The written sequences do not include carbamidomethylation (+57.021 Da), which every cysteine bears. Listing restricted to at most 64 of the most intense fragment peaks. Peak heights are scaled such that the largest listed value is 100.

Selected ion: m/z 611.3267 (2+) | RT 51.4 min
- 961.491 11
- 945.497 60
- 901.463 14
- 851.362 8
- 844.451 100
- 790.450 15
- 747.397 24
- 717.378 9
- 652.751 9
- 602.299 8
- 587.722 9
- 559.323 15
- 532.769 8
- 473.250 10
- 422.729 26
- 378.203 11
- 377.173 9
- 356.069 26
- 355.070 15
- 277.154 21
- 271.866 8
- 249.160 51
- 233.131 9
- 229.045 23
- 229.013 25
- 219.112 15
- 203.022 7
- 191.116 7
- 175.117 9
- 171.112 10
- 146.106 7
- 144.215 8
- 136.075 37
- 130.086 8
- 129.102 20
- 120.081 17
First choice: YITPSTSLSPR
Conf.: 99%
PTMs: none
Chemical formula: C54H88N14O18
Calculated mass: 1220.6401 Da
Precursor error: -1.0 ppm
Bonds covered: 5 of 10
Protein match: YLP motif-containing protein 1 (YLPM1, P49750)
Termini: one end was not made by the enzyme
Residues the ladder does not order: Y1-I2, S5-T6, S7-P10
Peak assignments: y1 175.117, y5 559.323, y7 747.397, y8 844.451, y8(2+) 422.729, y9 945.497, y9(2+) 473.250, b2 277.154, b3 378.203, a2 249.160, Y immonium 136.075

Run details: The sample under study is from Homo sapiens. Sample conditions: material: frontal cortex; clinical group: Alzheimer's disease. Cleaved with trypsin. Peptides were fragmented with HCD and the spectra were recorded on Orbitrap Eclipse.